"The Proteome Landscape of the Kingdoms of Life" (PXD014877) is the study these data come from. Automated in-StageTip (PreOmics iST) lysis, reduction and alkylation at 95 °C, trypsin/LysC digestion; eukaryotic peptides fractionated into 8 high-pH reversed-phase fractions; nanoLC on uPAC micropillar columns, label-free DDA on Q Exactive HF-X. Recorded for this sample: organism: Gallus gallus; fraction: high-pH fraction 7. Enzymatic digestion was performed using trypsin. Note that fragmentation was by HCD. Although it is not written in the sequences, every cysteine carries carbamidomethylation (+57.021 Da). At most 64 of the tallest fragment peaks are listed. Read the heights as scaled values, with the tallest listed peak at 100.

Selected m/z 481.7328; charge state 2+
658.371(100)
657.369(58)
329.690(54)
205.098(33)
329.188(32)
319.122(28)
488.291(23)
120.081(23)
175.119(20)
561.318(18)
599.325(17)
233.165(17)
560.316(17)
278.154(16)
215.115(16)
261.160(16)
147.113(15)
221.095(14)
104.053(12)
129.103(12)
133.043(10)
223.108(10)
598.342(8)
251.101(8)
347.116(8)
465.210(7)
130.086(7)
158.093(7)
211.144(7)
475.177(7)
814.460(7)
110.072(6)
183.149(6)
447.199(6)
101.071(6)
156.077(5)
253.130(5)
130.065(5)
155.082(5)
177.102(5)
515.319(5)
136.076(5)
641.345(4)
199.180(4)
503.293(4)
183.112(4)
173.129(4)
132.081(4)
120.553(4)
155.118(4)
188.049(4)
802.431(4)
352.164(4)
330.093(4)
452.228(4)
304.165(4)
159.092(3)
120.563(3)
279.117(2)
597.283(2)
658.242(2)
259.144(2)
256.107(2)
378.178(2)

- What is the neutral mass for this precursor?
  In daltons, 961.451, from (m/z − 1.00728) × 2.

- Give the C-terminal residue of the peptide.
  Lysine, symbol K.

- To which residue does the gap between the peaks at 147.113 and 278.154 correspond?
  A residue mass of 131.040, that of methionine (M), matches the observed gap of 131.041.

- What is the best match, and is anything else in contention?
  1. CWQPIMK (98%)

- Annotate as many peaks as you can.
  immonium Q = 101.071, immonium M = 104.053, y(1)-H2O = 129.103, y(1)-NH3 = 130.086, a(1) = 133.043, y(1) = 147.113, immonium W = 159.092, y(2) = 278.154, a(2) = 319.122, b(2) = 347.116, b(3) = 475.177, y(4) = 488.291, y(5)-NH3 = 599.325, y(6) = 802.431

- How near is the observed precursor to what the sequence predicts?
  Since the calculated m/z is 481.7330, the error works out to -0.3 ppm.

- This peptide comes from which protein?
  Septin-9 (SEPTIN9, Q9UHD8, Homo sapiens), residues 375 to 381; number of other genes with the same peptide: 29.